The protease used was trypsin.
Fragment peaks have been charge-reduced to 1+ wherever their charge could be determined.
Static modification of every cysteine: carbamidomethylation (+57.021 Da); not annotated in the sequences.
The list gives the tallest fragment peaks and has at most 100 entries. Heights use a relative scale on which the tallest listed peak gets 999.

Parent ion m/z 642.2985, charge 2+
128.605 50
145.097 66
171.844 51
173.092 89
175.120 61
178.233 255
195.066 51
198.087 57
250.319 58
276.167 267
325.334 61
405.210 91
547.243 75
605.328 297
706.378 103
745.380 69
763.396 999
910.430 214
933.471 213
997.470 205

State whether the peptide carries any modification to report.
Yes, it bears oxidation on M5.

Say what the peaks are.
175.12 is y1; 276.17 is y2; 405.21 is y3; 605.33 is y5; 706.38 is y6; 763.40 is y7; 910.43 is y8; 997.47 is y9; 173.09 is b2; 745.38 is y7-H2O; 933.47 is y9-CH4SO; 145.10 is a2

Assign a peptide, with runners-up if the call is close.
- ATNSM[Oxidation]GTSIETR [0.99]

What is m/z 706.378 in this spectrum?
Assignment for m/z 706.378: y6, i.e. the last 6 residues (TSIETR), charge 1+.

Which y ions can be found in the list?
y1, y2, y3, y5, y6, y7, y8 and y9.

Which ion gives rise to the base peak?
Assignment for m/z 763.396: y7, i.e. the last 7 residues (GTSIETR), charge 1+.